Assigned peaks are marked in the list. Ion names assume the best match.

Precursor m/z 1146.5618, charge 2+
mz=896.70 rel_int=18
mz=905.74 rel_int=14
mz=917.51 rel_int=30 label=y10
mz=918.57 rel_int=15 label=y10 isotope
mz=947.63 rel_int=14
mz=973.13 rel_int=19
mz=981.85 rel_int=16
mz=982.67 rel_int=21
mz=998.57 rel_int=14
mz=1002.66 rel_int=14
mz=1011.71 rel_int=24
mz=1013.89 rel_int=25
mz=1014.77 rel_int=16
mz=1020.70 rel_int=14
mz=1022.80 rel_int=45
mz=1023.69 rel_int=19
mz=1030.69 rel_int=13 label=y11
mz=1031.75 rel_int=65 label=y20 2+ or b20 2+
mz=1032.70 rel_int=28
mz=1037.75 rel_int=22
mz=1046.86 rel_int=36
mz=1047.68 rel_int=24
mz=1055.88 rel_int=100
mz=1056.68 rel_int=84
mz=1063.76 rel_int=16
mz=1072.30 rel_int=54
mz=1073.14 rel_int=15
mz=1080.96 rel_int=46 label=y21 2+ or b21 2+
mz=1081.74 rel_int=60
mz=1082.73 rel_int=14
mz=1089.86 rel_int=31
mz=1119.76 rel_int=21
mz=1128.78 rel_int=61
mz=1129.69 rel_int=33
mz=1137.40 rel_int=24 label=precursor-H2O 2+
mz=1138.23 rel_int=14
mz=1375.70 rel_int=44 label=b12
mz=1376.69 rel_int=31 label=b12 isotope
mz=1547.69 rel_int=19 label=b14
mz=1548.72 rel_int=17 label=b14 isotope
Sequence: MVELSKSQDDEIGDGTTGVVVL (90%)
Mods: none
Elemental formula: C96H162N24O38S
Precursor mass error: -4.9 ppm
Matched intensity: 26%
Backbone bonds with an ion: 3 of 21
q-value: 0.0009
Source protein: T-complex protein 1 subunit epsilon (CCT5, P48643)
Protein positions: 91-112
Taxon: Homo sapiens

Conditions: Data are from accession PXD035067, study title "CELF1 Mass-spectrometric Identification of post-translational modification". Sample source (organism): Homo sapiens. GFP-trap immunoprecipitation of GFP-CELF1, SDS-PAGE gel excision (50-120 kDa), trypsin or chymotrypsin digestion; nano-LC C18 45 min gradient, Orbitrap Fusion Lumos DDA top 30, CID ion trap MS/MS; Mascot search with phospho and GlyGly modifications. Sample conditions: strain: MCF-10A; material: cells, GFP-CELF1 immunoprecipitate gel band; genotype: overexpression of GFP-tagged wild-type CELF1; extract: chymotrypsin digest. Digestion of the proteins employed chymotrypsin. Instrument: Orbitrap Fusion Lumos; fragmentation: CID. Fragment m/z values are accurate only to about 0.5.